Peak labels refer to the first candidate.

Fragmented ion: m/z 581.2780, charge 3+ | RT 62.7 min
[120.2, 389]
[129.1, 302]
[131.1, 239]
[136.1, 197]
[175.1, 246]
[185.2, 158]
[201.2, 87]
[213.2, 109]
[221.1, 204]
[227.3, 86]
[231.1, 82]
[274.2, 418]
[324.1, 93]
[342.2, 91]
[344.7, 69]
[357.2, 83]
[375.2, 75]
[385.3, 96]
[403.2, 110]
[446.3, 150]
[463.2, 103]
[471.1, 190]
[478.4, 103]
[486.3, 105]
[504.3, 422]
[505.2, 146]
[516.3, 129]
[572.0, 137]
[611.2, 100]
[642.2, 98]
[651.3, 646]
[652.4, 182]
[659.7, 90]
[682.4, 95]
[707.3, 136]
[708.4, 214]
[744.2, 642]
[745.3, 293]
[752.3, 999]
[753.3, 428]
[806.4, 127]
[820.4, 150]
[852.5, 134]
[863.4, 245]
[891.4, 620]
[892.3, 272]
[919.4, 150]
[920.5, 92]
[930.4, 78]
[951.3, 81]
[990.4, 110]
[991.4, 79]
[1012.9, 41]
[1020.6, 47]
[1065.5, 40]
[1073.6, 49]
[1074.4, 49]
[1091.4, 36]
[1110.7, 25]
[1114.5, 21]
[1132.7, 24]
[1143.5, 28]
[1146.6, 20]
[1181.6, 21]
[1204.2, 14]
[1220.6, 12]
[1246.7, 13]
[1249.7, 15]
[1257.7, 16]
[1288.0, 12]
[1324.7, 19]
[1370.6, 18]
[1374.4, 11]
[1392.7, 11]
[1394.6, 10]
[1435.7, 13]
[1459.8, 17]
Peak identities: y1 +R (175.1) | y2 +V (274.2) | y3 +E (403.2) | y4 +T (504.3) | y5 +F (651.3) | y6 +T (752.3) | b3 +HGF (342.2) | b4 +E (471.1) | b5 +T (572.0) | b7 +GD (744.2) | b8 +F (891.4) | b8++ (446.3) | b9 +V (990.4) | b10 +T (1091.4) | y4-H2O (486.3) | b3-H2O (324.1) | b10-H2O (1073.6) | b6-H2O or b11-H2O++ (611.2) | imm. F (120.2) | y4 13C (505.2) | y5 13C (652.4) | b7 13C (745.3) | y6 13C (753.3) | b8 13C (892.3) | b9 13C (991.4)
Likeliest peptide: HGFETGDFVTFTEVR
Match probability: 99%
Mods: none
Formula: C79H112N20O25
Error: +0.8 ppm
Share of listed intensity explained: 62%
Bonds covered: 11 of 14
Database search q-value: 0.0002
Neutral mass: 1740.812 Da
Stretches of unproven order: H1-F3, G6-D7

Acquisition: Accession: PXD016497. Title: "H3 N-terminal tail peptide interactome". The sample comes from Xenopus laevis. The sample: material: egg extract; extract: biotinylated H3.3 N-terminal tail peptide pull-down, streptavidin beads. Cleaved with trypsin. Spectra from Orbitrap Fusion, fragmentation method HCD. Fragments were measured at unit resolution, so match them within 0.5 m/z.